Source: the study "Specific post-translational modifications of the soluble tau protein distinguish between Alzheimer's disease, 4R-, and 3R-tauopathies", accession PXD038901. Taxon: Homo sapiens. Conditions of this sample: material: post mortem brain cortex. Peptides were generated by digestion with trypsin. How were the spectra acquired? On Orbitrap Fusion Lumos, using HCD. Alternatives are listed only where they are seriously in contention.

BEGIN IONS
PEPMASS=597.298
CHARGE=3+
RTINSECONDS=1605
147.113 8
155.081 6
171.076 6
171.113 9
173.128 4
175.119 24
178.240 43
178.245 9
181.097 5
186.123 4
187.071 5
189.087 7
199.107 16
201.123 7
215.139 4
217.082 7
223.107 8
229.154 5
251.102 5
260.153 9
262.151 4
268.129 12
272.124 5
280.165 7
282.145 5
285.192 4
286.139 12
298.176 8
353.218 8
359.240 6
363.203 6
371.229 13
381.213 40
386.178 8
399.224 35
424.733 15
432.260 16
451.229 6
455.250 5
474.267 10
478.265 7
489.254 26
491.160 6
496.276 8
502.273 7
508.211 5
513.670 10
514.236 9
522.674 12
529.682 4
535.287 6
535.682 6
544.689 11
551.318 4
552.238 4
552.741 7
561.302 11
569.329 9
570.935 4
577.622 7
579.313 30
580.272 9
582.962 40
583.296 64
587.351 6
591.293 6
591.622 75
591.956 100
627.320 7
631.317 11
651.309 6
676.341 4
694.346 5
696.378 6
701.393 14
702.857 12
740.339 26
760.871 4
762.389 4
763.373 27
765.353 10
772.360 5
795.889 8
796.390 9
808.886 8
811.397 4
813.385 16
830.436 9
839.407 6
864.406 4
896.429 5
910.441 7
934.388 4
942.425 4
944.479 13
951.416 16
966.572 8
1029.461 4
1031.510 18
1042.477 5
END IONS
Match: (carb)-RADQLADESLESTRR
Probability correct: 80%
Neutral mass: 1788.872 Da
Peak annotations: y1 (175.119); y4++ (260.153); y6++ (381.213); y7++ (424.733); y8++ (489.254); y12++ (702.857); y14++ (795.889); b3 (386.178); b4 (514.236); b5 (627.320); b7 (813.385); b8 (942.425); b9 (1029.461); y4-NH3 (502.273); y5-NH3 (631.317); y12-NH3++ (694.346); parent-H2O+++ (591.293); parent-NH3+++ (591.622); parent-NH3+++ M+1 (591.956); y14++ M+1 (796.390)